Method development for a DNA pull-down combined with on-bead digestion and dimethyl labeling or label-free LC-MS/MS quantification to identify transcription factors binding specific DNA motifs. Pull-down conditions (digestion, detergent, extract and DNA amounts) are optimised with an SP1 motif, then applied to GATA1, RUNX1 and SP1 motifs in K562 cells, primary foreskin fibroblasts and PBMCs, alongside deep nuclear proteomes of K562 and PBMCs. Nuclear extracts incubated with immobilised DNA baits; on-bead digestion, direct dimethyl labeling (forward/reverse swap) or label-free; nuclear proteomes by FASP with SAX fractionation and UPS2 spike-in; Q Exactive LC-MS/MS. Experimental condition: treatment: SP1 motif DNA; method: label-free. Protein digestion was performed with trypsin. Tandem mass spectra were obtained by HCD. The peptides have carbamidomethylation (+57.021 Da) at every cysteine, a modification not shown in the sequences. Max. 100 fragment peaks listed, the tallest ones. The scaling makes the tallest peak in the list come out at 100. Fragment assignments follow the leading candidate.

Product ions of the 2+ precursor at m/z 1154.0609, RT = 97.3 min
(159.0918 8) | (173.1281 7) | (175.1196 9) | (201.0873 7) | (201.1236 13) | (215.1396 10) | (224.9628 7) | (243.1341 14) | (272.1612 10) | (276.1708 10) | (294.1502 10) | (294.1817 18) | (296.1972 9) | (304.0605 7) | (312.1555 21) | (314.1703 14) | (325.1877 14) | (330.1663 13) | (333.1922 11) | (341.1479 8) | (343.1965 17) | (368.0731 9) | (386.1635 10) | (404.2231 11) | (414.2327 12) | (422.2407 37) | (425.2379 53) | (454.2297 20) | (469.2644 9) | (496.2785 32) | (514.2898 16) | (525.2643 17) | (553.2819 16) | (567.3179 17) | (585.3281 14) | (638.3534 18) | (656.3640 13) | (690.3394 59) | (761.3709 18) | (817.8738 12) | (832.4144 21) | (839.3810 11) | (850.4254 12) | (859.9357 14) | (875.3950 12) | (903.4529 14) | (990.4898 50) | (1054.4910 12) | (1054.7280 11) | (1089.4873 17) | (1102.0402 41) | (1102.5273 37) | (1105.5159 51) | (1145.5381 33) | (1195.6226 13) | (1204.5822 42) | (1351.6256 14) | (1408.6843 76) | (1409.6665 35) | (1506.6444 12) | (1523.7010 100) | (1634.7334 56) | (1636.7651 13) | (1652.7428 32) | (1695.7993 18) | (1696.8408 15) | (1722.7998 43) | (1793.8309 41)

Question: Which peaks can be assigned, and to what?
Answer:
- 294.1817: y2 +FK
- 422.2407: y4 +GA
- 553.2819: y5 +M
- 690.3394: y6 +H
- 761.3709: y7 +A
- 832.4144: y8 +A
- 903.4529: y9 +A
- 990.4898: y10 +S
- 1105.5159: y11 +D
- 1204.5822: y12 +V
- 1408.6843: y14 +GF
- 1523.7010: y15 +N[Deamidated]
- 1722.7998: y17 +AQ
- 1793.8309: y18 +A
- 243.1341: b2 +EL
- 330.1663: b3 +S
- 514.2898: b5 +LA
- 585.3281: b6 +A
- 656.3640: b7 +A
- 276.1708: y2-H2O
- 1634.7334: y16-NH3
- 817.8738: y16-NH3++
- 312.1555: b3-H2O
- 425.2379: b4-H2O
- 496.2785: b5-H2O
- 567.3179: b6-H2O
- 638.3534: b7-H2O
- 215.1396: a2
- 1145.5381: precursor-NH3++
- 173.1281: LS-CO internal
- 201.1236: LS internal
- 272.1612: SLA internal
- 343.1965: SLAA internal

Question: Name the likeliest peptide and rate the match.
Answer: ELSLAAAQN[Deamidated]GFVDSAAAHMGAFK (confidence 0.99)

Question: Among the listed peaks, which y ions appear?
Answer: y2, y4, y5, y6, y7, y8, y9, y10, y11, y12, y14, y15, y17 and y18.

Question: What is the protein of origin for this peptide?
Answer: Zinc finger protein ZIC 2 (ZIC2, O95409), residues 39 to 61.